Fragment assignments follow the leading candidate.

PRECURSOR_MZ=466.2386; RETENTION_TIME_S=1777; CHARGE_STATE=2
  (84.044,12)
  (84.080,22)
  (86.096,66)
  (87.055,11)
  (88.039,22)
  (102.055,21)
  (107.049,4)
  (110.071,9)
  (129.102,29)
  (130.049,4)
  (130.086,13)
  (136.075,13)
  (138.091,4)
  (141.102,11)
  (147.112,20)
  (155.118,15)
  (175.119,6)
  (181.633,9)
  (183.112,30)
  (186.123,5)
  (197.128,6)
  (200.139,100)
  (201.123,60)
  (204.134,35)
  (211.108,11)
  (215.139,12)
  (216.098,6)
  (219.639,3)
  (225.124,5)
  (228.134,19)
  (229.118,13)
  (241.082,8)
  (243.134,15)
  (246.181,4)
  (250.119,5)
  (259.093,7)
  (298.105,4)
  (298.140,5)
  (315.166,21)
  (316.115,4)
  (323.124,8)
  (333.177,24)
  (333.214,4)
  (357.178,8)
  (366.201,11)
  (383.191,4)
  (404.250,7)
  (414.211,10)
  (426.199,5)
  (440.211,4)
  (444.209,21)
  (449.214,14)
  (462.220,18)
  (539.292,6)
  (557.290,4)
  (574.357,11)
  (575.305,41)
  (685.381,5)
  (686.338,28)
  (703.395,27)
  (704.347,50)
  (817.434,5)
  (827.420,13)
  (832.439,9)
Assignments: y1 +K = 147.11, y2 +G = 204.13, y3 +E = 333.18, y4 +E = 462.22, y5 +L = 575.31, y6 +E = 704.35, y7 +L = 817.43, b2 +NL = 228.13, b3 +E = 357.18, y1-H2O = 129.10, y1-NH3 = 130.09, y2-H2O = 186.12, y3-H2O = 315.17, y4-H2O = 444.21, y5-H2O = 557.29, y6-H2O = 686.34, b2-NH3 = 211.11, a1 = 87.06, a2 = 200.14, int(LE-CO) = 215.14, int(LE-H2O) = 225.12, int(EE-H2O) = 241.08, int(LE) = 243.13, int(EE) = 259.09, int(EEG-H2O) = 298.11, int(EEG) = 316.12, E-H2O immonium = 84.04, K-NH3 immonium = 84.08, L/I immonium = 86.10, E immonium = 102.06
Candidates:
#1 NLELEEGK, almost certain
Error: -3.4 ppm
Matched intensity: 64%
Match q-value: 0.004

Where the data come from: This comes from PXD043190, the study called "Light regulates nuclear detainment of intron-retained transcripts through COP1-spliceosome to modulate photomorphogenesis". The analysed material came from Arabidopsis thaliana. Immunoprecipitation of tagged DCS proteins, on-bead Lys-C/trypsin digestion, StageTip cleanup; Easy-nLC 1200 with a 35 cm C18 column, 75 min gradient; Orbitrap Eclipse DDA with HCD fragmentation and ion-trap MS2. Recorded for this sample: genotype: DCS2 overexpression (YFP tag); treatment: immunoprecipitation bait DCS2 (YFP tag). Proteolysis: trypsin. Fragmentation: HCD.